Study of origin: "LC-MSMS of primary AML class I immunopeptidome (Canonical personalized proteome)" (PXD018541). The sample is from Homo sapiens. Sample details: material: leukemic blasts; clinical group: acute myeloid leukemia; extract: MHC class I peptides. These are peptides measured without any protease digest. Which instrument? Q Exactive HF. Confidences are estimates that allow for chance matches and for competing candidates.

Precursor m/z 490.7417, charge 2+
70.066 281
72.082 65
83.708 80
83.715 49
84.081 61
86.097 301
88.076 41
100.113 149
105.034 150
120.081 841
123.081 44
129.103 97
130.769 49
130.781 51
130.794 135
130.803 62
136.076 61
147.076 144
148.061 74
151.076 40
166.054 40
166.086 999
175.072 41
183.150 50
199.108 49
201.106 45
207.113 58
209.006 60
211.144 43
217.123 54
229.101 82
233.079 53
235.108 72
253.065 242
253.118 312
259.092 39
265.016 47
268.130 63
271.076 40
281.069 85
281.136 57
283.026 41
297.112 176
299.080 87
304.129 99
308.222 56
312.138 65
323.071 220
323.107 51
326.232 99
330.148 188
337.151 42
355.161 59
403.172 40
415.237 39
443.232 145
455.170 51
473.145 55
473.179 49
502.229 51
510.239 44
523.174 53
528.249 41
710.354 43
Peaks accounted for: y1 (166.086) | y2 (253.118) | b2 (211.144) | b5 (528.249) | y2-H2O (235.108) | b5-H2O (510.239) | b7-H2O (710.354) | a2 (183.150) | internal-SS-CO (147.076) | internal-SS (175.072) | internal-PM-CO (201.106) | internal-PM (229.101) | immonium P (70.066) | immonium L/I (86.097) | immonium F (120.081)
Sequence: LPMADLSSF - 0.55; or IPMTPTSSF - 0.20